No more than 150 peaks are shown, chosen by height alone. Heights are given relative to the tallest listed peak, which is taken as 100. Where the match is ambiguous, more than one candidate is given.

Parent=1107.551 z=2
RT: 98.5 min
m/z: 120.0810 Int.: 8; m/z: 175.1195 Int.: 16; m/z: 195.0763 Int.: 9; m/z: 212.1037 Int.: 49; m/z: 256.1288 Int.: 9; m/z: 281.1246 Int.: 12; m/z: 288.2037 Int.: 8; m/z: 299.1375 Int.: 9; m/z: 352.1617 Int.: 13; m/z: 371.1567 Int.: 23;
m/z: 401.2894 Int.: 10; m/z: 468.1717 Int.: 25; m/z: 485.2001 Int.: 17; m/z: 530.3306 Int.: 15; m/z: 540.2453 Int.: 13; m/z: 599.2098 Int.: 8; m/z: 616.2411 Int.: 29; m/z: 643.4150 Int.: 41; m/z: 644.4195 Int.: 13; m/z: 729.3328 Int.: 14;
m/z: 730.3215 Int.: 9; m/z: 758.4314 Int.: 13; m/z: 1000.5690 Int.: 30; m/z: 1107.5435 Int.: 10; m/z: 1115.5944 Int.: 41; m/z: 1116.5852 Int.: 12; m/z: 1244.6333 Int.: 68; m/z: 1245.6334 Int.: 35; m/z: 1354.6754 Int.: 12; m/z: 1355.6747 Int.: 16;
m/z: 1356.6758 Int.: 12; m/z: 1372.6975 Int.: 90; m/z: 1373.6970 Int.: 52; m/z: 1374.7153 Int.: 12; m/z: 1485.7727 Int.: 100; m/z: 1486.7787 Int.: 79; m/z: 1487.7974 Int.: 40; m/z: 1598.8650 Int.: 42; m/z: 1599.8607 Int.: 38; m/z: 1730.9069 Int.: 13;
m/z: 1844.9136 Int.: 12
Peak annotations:
1485.7727 y12
1372.6975 y11
1486.7787 y12 M+1
1244.6333 y10
1373.6970 y11 M+1
212.1037 b2
1598.8650 y13
1115.5944 y9
643.4150 y5
1599.8607 y13 M+1
1245.6334 y10 M+1
1000.5690 y8
616.2411 b6
468.1717 b5-NH3
371.1567 int PSAD
485.2001 b5
175.1195 y1
1355.6747 y11-NH3
530.3306 y4
729.3328 b7
352.1617 b4-H2O
644.4195 y5 M+1
1354.6754 y11-H2O
1356.6758 y11-NH3 M+1
281.1246 b3-H2O
401.2894 y3
256.1288 int PSA
195.0763 b2-NH3
299.1375 b3
599.2098 b6-NH3
288.2037 y2
Call: NPSADMLLQEDELDLELIR
Confidence: confident, 99%
PTMs: none; Formula: C94H156N24O35S; Monoisotopic mass: 2213.0886 Da; Bonds covered: 14 of 18; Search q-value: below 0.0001

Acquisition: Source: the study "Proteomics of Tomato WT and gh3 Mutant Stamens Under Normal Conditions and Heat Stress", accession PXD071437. The sample was obtained from Solanum lycopersicum. Proteolytic enzyme: trypsin. Tandem mass spectra were obtained on Q Exactive.